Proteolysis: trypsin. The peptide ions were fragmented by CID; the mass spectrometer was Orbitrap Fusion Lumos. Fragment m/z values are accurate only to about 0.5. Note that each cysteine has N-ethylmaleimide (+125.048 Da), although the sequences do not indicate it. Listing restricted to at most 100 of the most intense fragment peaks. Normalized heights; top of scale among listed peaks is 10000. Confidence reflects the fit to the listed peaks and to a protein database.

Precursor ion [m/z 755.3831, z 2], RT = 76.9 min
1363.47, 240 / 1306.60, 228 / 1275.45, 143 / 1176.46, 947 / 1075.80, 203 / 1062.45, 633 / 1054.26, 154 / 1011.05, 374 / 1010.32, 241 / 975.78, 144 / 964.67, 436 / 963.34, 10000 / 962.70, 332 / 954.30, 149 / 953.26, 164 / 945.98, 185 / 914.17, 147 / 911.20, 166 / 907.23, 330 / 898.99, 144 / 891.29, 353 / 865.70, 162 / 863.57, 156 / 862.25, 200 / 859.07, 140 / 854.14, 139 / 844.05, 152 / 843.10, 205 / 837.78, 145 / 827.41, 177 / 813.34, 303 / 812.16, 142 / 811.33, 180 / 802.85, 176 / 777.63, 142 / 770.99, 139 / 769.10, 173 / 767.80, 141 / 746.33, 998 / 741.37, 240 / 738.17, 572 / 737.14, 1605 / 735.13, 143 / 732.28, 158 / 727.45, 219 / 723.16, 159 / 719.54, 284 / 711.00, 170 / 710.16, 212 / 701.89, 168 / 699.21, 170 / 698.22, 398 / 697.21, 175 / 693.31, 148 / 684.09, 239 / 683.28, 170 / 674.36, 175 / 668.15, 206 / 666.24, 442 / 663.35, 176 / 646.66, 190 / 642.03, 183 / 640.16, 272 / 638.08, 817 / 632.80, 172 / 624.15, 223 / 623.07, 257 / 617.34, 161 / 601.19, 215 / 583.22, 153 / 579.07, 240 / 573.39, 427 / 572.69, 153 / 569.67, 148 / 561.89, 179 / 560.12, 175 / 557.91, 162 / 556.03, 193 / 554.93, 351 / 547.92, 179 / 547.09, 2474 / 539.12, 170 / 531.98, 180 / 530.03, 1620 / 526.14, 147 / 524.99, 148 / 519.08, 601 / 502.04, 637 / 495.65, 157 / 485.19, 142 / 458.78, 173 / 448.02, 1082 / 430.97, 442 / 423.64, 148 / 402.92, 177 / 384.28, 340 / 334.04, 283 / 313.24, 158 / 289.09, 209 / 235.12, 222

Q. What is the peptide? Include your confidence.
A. YAVNVPEASFDLGK
Est. probability: 99%

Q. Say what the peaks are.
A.
b2 235.12
b3 334.04
b4-NH3 430.97
b4 448.02
a5 519.08
b5-NH3 530.03
b5 547.09
b5 M+1 547.92
y5 579.07
y12^2 638.08
y6 666.24
y7 737.14
y7 M+1 738.17
parent-H2O^2 746.33
y9 963.34
y10 1062.45
y11 1176.46
b12 1306.60
b13 1363.47

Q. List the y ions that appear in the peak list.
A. y5, y6, y7, y9, y10, y11 and y12.

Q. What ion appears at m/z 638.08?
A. m/z 638.08 = y12^2; the last 12 residues (VNVPEASFDLGK), charge 2+.

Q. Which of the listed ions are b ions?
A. b2, b3, b4, b5, b12 and b13.

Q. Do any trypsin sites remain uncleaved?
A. It has none.